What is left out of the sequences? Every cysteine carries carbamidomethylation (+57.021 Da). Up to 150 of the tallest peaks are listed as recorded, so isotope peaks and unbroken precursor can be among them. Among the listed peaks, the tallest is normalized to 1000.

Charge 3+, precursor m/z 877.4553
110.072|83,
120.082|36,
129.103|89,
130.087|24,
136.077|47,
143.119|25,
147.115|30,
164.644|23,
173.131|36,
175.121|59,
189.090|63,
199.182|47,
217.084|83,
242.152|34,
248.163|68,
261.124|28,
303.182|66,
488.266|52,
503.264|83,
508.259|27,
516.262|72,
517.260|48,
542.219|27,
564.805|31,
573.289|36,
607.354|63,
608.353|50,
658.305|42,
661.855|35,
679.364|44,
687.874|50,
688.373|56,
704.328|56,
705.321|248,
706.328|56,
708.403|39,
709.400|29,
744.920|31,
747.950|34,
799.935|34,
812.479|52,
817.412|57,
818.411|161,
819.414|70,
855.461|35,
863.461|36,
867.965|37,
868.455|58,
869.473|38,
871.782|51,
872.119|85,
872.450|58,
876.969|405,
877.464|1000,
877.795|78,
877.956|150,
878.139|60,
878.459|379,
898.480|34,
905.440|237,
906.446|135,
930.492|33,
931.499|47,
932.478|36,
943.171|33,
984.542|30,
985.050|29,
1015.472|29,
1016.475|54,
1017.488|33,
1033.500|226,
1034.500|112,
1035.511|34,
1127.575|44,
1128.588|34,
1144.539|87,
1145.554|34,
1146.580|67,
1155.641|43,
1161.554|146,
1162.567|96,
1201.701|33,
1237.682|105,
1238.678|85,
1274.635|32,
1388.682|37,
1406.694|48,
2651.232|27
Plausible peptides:
1) SEIDNVKKQISNLQQSISDAEQR	secure
Mods: none
Calculated mass: 2629.3307 Da
Intensity explained: 37%
Backbone bonds with an ion: 13 of 22
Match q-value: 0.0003
Fragment ions:
mz,ion
705.32,y6
905.44,y8
1033.50,y9
818.41,y7
1161.55,y10
906.45,y8 13C
1034.50,y9 13C
1162.57,y10 13C
1144.54,y10-NH3
872.12,prec-NH3+++ 13C
217.08,b2
503.26,y4
819.41,y7 13C
303.18,y2
189.09,a2
175.12,y1
872.45,prec-NH3+++ 13C2
706.33,y6 13C
1016.48,y9-NH3
871.78,prec-NH3+++
1155.64,b10
658.31,b6
1388.68,y12
863.46,b15++
1035.51,y9 13C2
242.15,int. QI
898.48,b16-NH3++
1274.64,y11
1015.47,y9-H2O
542.22,b5-NH3

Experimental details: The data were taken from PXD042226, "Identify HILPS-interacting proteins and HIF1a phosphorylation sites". The biological material was derived from Homo sapiens. Experimental condition: material: RNA pull-down eluate; treatment: bait: biotinylated antisense HILPS RNA (control). The protease used was trypsin. Spectra were acquired by HCD fragmentation; the instrument was Q Exactive.